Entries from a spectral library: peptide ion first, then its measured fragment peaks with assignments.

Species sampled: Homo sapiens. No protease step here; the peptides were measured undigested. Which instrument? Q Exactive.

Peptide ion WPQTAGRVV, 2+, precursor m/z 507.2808
827.473  999 y8
602.362  486 y6
730.420  319 y7
170.060  215
1013.551  158 p
996.524  157
501.314  139 y5
159.092  129 Imm-W
809.465  123 y8-H2O
712.413  92 y7-H2O
713.396  89 y7-NH3
430.277  75 y4
226.119  69 internal-PQ
830.471  66
810.450  55 y8-NH3
284.140  50 b2
256.145  43 a2
239.118  39
979.501  38
130.065  32
378.143  32
740.405  32
132.102  31
792.444  28
784.464  28
882.489  26
854.453  25
924.434  24
847.441  24
267.112  23
281.091  22
395.171  21 b3-NH3
132.081  21
185.092  20
157.097  20
780.382  20 b7-NH3
253.097  19
883.469  18
412.197  18 b3
468.227  17
941.459  17
812.436  17
829.489  15
914.484  15
203.139  15
367.175  14
464.270  14
198.124  14 internal-PQ-CO
743.447  13
584.350  13 y6-H2O
497.796  13
483.232  12
327.168  11 internal-PQT
697.435  11
264.098  10
200.139  10
496.219  10 b4-NH3
P(correct): 0.99